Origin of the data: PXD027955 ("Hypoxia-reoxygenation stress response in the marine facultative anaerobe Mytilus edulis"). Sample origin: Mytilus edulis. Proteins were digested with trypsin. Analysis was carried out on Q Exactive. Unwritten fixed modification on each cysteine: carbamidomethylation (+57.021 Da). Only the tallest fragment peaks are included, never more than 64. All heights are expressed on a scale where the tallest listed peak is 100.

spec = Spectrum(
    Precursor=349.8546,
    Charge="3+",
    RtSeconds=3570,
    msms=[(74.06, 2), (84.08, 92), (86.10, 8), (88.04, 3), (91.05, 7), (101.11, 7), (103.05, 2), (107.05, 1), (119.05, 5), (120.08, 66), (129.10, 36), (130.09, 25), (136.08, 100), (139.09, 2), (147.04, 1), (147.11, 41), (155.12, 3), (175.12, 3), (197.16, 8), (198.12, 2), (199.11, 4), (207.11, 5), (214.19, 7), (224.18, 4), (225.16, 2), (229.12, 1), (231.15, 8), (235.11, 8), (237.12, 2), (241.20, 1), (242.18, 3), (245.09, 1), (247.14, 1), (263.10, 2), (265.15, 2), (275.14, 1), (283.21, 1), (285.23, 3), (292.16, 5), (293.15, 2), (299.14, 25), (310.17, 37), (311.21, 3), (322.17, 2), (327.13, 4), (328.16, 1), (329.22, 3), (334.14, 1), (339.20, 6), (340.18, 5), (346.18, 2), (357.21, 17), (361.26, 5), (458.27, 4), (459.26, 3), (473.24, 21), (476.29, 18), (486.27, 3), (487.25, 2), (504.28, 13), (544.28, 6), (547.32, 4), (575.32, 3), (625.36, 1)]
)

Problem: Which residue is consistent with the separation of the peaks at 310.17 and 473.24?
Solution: Difference 163.07, in line with tyrosine (Y) (residue mass 163.06).

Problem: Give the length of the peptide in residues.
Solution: 8 residues.

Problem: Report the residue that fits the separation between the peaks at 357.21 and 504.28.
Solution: Gap: 147.07 | Match: phenylalanine (F) | Residue mass: 147.07

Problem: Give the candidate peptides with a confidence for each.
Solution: KIDFAYYK
Confidence: very high

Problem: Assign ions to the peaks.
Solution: Y immonium (136.08) | K-NH3 immonium (84.08) | F immonium (120.08) | y1 (147.11) | y2 (310.17) | y1-H2O (129.10) | int(YY-CO) (299.14) | y1-NH3 (130.09) | y3 (473.24) | a4 (476.29) | b3 (357.21) | b4 (504.28) | L/I immonium (86.10) | int(AY) (235.11) | a2 (214.19) | a1 (101.11) | b3-H2O (339.20) | y4 (544.28) | b3-NH3 (340.18) | y2-H2O (292.16) | int(AY-CO) (207.11) | b2-H2O (224.18) | a5 (547.32) | int(YY) (327.13) | a3 (329.22) | b2 (242.18) | D immonium (88.04) | b4-H2O (486.27) | b5 (575.32) | int(DF) (263.10) | y3++ (237.12) | b2-NH3 (225.16) | y1++ (74.06) | b4-NH3 (487.25) | y5++ (346.18) | y2-NH3 (293.15) | int(ID) (229.12) | int(DFA) (334.14)

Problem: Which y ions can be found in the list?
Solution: y1, y2, y3, y4 and y5.